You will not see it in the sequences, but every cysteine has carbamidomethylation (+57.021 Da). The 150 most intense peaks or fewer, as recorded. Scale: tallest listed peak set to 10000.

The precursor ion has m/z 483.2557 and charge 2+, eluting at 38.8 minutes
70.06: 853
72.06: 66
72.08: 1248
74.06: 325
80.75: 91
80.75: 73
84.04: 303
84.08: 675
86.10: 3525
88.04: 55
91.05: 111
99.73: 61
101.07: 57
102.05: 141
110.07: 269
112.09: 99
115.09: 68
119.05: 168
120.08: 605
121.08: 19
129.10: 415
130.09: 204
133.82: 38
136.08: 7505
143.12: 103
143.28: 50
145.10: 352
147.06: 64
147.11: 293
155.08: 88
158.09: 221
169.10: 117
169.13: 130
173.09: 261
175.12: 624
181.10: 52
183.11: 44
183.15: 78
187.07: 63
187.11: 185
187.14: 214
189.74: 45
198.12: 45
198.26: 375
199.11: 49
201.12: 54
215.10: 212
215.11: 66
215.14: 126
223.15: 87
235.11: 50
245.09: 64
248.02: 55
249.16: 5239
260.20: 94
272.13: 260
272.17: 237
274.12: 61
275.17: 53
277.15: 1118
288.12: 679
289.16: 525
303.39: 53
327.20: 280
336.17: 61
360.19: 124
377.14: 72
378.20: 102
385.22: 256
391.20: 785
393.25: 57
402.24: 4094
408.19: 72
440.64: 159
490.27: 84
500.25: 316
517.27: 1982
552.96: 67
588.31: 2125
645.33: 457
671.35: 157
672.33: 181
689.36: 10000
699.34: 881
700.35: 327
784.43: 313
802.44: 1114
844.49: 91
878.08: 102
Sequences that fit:
1. YLTADLGGR	0.99
Formula: C42H68N12O14; Backbone bonds with an ion: 7 of 8; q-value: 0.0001; Precursor neutral mass: 964.497 Da; Order not shown by the fragments: none
Annotated peaks: 689.36 (y7), 136.08 (imm. Y), 249.16 (a2), 402.24 (y4), 86.10 (imm. L/I), 588.31 (y6), 517.27 (y5), 277.15 (b2), 802.44 (y8), 288.12 (int. TAD), 175.12 (y1), 289.16 (y3), 145.10 (int. TA-CO), 74.06 (imm. T), 500.25 (y5-NH3), 784.43 (y8-H2O), 173.09 (int. TA), 272.13 (y3-NH3), 385.22 (y4-NH3), 158.09 (y1-NH3), 187.14 (int. LT-CO), 672.33 (y7-NH3), 671.35 (y7-H2O), 215.14 (int. LT), 360.19 (b3-H2O), 378.20 (b3), 112.09 (imm. R-NH3), 155.08 (int. TA-H2O), 215.11 (y2-NH3), 187.07 (int. AD), 336.17 (y7-H2O++), 88.04 (imm. D)

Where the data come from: The sample under study is from Schistosoma mansoni. Conditions of this sample: material: esophageal fragment of adult worm; time: adult, 45 days after mouse infection. Digestion enzyme: trypsin. The measurements were made on Q Exactive HF.